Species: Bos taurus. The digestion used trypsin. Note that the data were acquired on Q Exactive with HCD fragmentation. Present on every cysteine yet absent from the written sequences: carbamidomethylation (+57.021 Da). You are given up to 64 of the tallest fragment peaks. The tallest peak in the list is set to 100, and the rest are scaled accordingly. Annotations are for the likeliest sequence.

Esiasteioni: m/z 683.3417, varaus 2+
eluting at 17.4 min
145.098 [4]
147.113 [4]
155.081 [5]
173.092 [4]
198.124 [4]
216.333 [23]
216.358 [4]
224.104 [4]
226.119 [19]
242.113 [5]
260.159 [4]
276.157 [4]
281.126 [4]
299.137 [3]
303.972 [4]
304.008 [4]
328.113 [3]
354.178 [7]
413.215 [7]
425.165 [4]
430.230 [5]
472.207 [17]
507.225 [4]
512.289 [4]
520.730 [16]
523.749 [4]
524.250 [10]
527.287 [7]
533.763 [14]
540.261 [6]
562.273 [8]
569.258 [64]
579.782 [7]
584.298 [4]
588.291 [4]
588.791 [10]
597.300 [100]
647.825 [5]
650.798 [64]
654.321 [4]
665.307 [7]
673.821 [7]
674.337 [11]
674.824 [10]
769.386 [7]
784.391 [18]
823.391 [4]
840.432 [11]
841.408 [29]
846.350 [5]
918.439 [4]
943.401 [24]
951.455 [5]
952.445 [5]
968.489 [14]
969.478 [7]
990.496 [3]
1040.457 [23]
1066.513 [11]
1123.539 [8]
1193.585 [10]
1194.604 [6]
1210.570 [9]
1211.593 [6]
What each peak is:
- y1 +K, 147.113
- y2 +E, 276.157
- y3 +H, 413.215
- y4 +V, 512.289
- y6 +QE, 769.386
- y7 +A, 840.432
- y8 +Q, 968.489
- y10 +PQ, 1193.585
- y11^2 +T, 647.825
- b2 +AT, 173.092
- b6, 597.300
- y7-NH3, 823.391
- y8-NH3, 951.455
- y9-NH3^2, 540.261
- y10-H2O^2, 588.291
- y10-NH3^2, 588.791
- b2-H2O, 155.081
- a2, 145.098
- precursor-H2O^2, 674.337
- precursor-NH3^2, 674.824
- int PQQ, 354.178
Peptide matches:
  ATPQQAQEVHEK (99%)
Mods: none; Formula: C57H92N18O21; Calculated monoisotopic mass: 1364.6684 Da; Mass error: +0.3 ppm; Share of listed intensity explained: 33%; Neutral mass: 1364.669 Da; Cleavage: one end was not made by the enzyme; Residues the ladder does not order: P3-Q4, Q7-E8